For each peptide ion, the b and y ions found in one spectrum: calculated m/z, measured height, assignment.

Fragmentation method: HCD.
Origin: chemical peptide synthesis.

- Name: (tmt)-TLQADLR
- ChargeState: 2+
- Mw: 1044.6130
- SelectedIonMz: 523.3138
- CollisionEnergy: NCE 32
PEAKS
175.12[16] y1
288.20[100] y2
331.22[7] b1
444.30[7] b2
//

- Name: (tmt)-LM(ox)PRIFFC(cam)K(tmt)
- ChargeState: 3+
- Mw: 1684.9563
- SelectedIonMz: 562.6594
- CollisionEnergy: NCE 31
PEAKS
268.66[15] y2^2
342.19[19] y3^2
343.25[33] b1
372.23[29] b4^2
376.28[49] y1
415.73[9] y4^2
428.77[6] b5^2
490.29[48] b2
502.30[6] b6^2
536.31[100] y2
575.84[3] b7^2
598.84[59] y7^2
655.85[10] b8^2
672.36[21] y8^2
683.37[76] y3
830.44[54] y4
943.53[30] y5
//

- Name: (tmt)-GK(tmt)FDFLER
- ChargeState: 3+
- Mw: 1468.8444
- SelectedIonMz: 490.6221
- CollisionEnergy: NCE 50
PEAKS
175.12[100] y1
287.19[8] b1
304.16[10] y2
322.73[9] b2^2
396.26[8] b3^2
417.25[6] y3
453.78[90] b4^2
527.31[1] b5^2
564.31[42] y4
679.34[4] y5
826.41[4] y6
906.54[3] b4
//

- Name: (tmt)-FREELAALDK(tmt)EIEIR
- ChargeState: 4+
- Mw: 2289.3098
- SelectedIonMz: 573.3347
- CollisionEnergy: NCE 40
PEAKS
175.12[57] y1
267.17[11] b2^2
288.20[100] y2
331.69[7] b3^2
377.24[6] b1
396.22[33] b4^2
417.25[6] y3
439.26[4] y9^3
452.76[10] b5^2
488.28[21] b6^2
508.82[33] y6^2
523.80[26] b7^2
530.33[18] y4
533.34[1] b2
544.66[20] b10^3
566.33[16] y7^2
580.34[11] b8^2
587.67[62] b11^3
622.87[14] y8^2
625.36[17] b12^3
637.85[43] b9^2
658.39[23] y9^2
659.37[21] y5
662.38[2] b3
668.38[32] b13^3
693.91[26] y10^2
706.07[11] b14^3
750.45[11] y11^2
791.42[4] b4
814.97[4] y12^2
816.48[3] b10^2
879.50[3] y13^2
881.00[10] b11^2
904.51[3] b5
937.54[2] b12^2
957.55[4] y14^2
975.55[7] b6
1002.06[2] b13^2
1046.58[7] b7
1131.66[3] y7
1159.67[5] b8
1274.69[6] b9
//

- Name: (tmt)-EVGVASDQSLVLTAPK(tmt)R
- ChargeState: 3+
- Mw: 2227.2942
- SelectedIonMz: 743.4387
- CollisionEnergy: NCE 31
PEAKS
175.12[19] y1
315.22[16] y3^2
350.74[9] y4^2
359.21[70] b1
401.26[11] y5^2
457.80[15] y6^2
458.28[47] b2
507.34[15] y7^2
515.30[31] b3
563.88[16] y8^2
607.40[13] y9^2
614.37[65] b4
629.43[32] y3
671.42[100] y10^2
685.41[46] b5
700.47[22] y4
728.94[11] y11^2
772.44[49] b6
801.51[54] y5
807.97[71] y13^2
857.51[21] y14^2
886.02[74] y15^2
887.47[80] b7
914.60[72] y6
935.55[90] y16^2
1013.67[52] y7
1015.53[16] b8
1027.60[38] b16^2
1102.56[30] b9
1126.75[13] y8
1213.78[17] y9
1215.64[26] b10
1314.71[16] b11
1427.79[8] b12
//

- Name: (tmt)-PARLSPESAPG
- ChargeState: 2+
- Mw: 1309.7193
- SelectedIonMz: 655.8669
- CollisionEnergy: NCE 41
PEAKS
173.09[100] y2
244.13[5] y3
377.74[4] b5^2
398.26[5] b2
490.79[35] b7^2
534.31[33] b8^2
554.36[5] b3
569.82[8] b9^2
618.35[1] b10^2
667.45[2] b4
754.48[5] b5
913.47[2] y9
980.57[21] b7
984.51[2] y10
1067.60[18] b8
1138.64[10] b9
//

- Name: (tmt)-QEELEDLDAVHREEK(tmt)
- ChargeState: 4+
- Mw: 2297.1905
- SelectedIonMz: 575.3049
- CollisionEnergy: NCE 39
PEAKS
309.85[3] y5^3
358.23[15] b1
366.55[3] y7^3
376.28[14] y1
395.73[6] y4^2
404.89[3] y8^3
442.58[2] y9^3
464.26[28] y5^2
480.93[2] y10^3
487.27[43] b2
505.32[4] y2
513.80[20] y6^2
549.32[68] y7^2
606.83[82] y8^2
616.31[100] b3
634.36[8] y3
663.37[37] y9^2
720.89[47] y10^2
729.40[33] b4
785.41[24] y11^2
841.95[3] y12^2
858.44[7] b5
973.47[19] b6
//

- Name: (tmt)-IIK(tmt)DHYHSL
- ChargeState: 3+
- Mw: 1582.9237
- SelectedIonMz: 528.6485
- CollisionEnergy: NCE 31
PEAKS
110.07[39] imm H
219.13[9] y2
343.25[2] b1
356.19[20] y3
407.30[2] b3^2
464.82[53] b4^2
519.26[4] y4
533.34[73] b5^2
614.88[100] b6^2
621.35[1] y8^2
656.32[5] y5
683.41[12] b7^2
726.92[1] b8^2
928.62[2] b4
//

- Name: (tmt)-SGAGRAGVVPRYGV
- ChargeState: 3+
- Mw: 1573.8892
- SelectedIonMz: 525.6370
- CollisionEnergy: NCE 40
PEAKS
118.09[10] y1
175.11[22] y2
296.17[8] y5^2
317.20[7] b1
329.70[36] b5^2
338.17[9] y3
374.22[13] b2
393.72[5] b7^2
443.26[42] b8^2
445.26[27] b3
459.26[13] y9^2
492.79[96] b9^2
494.27[7] y4
502.28[34] b4
541.32[5] b10^2
591.32[100] y5
629.85[16] y13^2
690.39[51] y6
789.46[12] y7
846.48[37] y8
917.52[34] y9
//